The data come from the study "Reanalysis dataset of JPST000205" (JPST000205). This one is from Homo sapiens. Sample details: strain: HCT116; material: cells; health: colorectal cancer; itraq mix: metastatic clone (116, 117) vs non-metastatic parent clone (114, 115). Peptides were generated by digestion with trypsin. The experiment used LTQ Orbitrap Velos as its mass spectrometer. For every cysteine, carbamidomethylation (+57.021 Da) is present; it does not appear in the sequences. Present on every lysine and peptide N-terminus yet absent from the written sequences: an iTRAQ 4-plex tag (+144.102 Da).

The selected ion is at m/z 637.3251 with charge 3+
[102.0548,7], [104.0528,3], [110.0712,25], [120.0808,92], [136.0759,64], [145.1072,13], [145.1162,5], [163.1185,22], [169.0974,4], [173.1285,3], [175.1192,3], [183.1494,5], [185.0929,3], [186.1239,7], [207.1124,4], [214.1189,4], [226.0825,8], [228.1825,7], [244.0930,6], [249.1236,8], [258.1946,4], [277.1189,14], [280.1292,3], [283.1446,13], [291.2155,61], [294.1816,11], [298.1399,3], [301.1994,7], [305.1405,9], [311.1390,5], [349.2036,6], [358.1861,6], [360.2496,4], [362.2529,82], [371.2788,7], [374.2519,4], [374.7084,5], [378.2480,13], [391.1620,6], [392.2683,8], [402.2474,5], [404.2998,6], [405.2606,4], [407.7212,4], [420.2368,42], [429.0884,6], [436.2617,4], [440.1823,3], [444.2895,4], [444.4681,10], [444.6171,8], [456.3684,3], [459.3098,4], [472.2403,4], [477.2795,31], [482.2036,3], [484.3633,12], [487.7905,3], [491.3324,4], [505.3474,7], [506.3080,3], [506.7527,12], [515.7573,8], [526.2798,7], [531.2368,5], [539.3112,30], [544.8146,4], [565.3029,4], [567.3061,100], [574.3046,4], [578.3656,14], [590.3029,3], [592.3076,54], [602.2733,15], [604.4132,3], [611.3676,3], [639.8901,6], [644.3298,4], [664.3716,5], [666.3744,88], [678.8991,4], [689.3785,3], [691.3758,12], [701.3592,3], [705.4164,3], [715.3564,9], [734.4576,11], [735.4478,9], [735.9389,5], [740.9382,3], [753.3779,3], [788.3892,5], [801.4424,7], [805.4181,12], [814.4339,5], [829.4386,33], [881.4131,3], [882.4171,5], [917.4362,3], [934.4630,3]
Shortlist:
1. GFAFVYFENVDDAK	99%
Molecular formula: C85[13C]6H128N18[15N]2O25
Calculated mass: 1908.9501 Da
Error: +1.7 ppm
Matched intensity: 65%
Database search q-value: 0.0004
Source protein: Transformer-2 protein homolog beta (TRA2B, P62995)
Taxon: Homo sapiens
Assignments:
b4 567.31
immonium F 120.08
b5 666.37
y2 362.25
immonium Y 136.08
y1 291.22
y4 592.31
b3 420.24
b6 829.44
y3 477.28
a4 539.31
int. FE 277.12
int. YF-CO 283.14
y5 691.38
y6 805.42
int. EN-H2O 226.08
int. FE-CO 249.12
immonium E 102.05
int. NV-CO 186.12
a6 801.44
b2 349.20
int. EN 244.09
int. FEN 391.16
int. YF 311.14
y6-NH3 788.39
int. NV 214.12
y7-NH3 917.44
int. YFE 440.18
y7 934.46